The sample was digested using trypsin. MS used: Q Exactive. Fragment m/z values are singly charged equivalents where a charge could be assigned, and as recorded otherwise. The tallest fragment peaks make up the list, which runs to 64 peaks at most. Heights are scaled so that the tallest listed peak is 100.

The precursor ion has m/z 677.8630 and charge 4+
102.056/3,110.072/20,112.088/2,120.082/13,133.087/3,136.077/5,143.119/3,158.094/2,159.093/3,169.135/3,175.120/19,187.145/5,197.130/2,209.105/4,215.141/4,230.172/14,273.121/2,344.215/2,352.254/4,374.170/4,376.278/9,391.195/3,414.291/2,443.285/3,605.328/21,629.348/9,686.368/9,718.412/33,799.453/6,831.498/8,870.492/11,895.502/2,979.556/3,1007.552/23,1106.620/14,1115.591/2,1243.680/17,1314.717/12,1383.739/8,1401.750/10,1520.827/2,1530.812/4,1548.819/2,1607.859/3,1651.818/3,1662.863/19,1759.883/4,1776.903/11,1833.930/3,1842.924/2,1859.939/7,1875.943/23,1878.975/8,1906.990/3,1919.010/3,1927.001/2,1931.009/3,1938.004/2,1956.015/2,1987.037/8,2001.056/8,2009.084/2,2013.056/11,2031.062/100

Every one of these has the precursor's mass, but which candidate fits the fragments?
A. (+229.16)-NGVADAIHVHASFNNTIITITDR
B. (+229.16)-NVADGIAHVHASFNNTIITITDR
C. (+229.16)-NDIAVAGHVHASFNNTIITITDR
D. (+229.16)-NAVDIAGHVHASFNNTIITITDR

B ((+229.16)-NVADGIAHVHASFNNTIITITDR). Matched ions (b and y): 16 for A, 19 for B, 15 for C and 16 for D.

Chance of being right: 0.99
Ions assigned: imm(H) at 110.072, imm(R-NH3) at 112.088, imm(F) at 120.082, y1-NH3 at 158.094, y1 at 175.120, int. TI-CO at 187.145, int. TI-H2O at 197.130, int. AH at 209.105, int. TI at 215.141, cleaved tag at 230.172, y2-NH3 at 273.121, b1 at 344.215, y3-NH3 at 374.170, y3 at 391.195, b2 at 443.285, y5 at 605.328, b4 at 629.348, b5 at 686.368, y6 at 718.412, b6 at 799.453, y7 at 831.498, b7 at 870.492, a8 at 979.556, b8 at 1007.552, b9 at 1106.620, b10 at 1243.680, b11 at 1314.717, b12-H2O at 1383.739, b12 at 1401.750, a13 at 1520.827, b13-H2O at 1530.812, b13 at 1548.819, b14 at 1662.863, b15-NH3 at 1759.883, b15 at 1776.903, b16-H2O at 1859.939